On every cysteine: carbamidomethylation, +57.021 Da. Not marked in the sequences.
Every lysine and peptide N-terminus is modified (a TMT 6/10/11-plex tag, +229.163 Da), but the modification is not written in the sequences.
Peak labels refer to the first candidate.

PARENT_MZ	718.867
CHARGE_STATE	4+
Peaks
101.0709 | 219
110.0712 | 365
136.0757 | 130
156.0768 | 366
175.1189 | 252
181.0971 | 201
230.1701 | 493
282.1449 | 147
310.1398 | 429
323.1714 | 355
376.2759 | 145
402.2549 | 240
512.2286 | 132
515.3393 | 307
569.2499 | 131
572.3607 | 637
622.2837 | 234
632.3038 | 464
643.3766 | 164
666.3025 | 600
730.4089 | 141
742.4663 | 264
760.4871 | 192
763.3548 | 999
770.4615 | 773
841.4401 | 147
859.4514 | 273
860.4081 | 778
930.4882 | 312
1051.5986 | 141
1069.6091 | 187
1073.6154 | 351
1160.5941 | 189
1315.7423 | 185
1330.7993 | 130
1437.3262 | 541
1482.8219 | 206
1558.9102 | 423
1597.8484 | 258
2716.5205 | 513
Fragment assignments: 156.0768 is y(1)+, 512.2286 is y(4)+, 569.2499 is y(5)+, 666.3025 is y(6)+, 763.3548 is y(7)+, 860.4081 is y(8)+, 402.2549 is b(2)+, 515.3393 is b(3)+, 572.3607 is b(4)+, 770.4615 is b(6)+, 1069.6091 is b(9)+, 1051.5986 is b(9)-H2O+, 742.4663 is a(6)+, 310.1398 is int PPD, 323.1714 is int PPQ, 622.2837 is int PPDPSQ, 632.3038 is int PPQPPD, 101.0709 is immonium Q, 110.0712 is immonium H, 230.1701 is intact tag
Putative peptide: ATLGPTPTTPPQPPDPSQPPPGPMQH
P(correct): 0.90
PTMs: only the fixed ones
Molecular formula: C125[13C]4H199N32[15N]O39S
Theoretical neutral mass: 2871.4428 Da
Bond coverage: 11 of 25
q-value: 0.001
Protein: E3 ubiquitin-protein ligase PPP1R11 (PPP1R11, O60927)
Position in protein: 101-126
Order not shown by the fragments: A1-T2, P5-T6, P7-T9, P10-Q18, P23-Q25

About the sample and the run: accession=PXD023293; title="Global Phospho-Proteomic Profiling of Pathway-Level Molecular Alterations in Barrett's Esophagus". The sample was obtained from Homo sapiens. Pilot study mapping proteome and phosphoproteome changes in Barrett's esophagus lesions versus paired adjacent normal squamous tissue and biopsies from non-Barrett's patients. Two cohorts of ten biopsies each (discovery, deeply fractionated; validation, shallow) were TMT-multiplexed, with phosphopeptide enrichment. The sample: material: esophageal biopsy; multiplexed: Barrett's esophagus, paired adjacent normal and non-Barrett's control biopsies. Proteolysis was carried out with trypsin. Instrument for these spectra: Q Exactive HF-X. Peaks come from MaxQuant's processed lists, in which most multiply charged fragments are given as 1+.